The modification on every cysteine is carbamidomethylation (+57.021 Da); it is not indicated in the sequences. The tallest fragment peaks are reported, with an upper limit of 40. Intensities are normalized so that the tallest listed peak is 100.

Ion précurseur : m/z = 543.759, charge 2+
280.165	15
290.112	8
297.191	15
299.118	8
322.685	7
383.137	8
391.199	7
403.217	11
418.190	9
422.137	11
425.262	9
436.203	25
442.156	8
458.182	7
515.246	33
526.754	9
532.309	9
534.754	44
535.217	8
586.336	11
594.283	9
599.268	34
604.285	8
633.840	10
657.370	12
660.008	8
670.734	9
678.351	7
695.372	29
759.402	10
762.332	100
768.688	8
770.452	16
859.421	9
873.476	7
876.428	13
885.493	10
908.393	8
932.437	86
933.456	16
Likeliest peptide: GPGLYYDSSK
Confidence: 0.99
Modifications: none
Elemental formula: C49H71N11O17
Intensity explained: 49%
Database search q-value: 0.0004
From protein: Uncharacterized protein (NEF87_002058, A0ABY6HQJ0)
Residues: 185-194
Protein's organism: Candidatus Lokiarchaeum
Neutral mass: 1085.503 Da
Order taken from the database: G3-L4, D7-K10
Labelled peaks: 418.19 [y4-H2O]; 436.20 [y4]; 515.25 [y9²⁺]; 534.75 [prec-H2O²⁺]; 599.27 [y5]; 762.33 [y6]; 932.44 [y8]

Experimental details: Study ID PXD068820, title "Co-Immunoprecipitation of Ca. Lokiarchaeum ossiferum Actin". Sample organism: Candidatus Lokiarchaeum ossiferum. Sample details: material: formaldehyde-crosslinked cell lysate; treatment: IgG beads (control); extract: immunoprecipitation, on-bead digest. For digestion, trypsin was used. Instrument = timsTOF HT.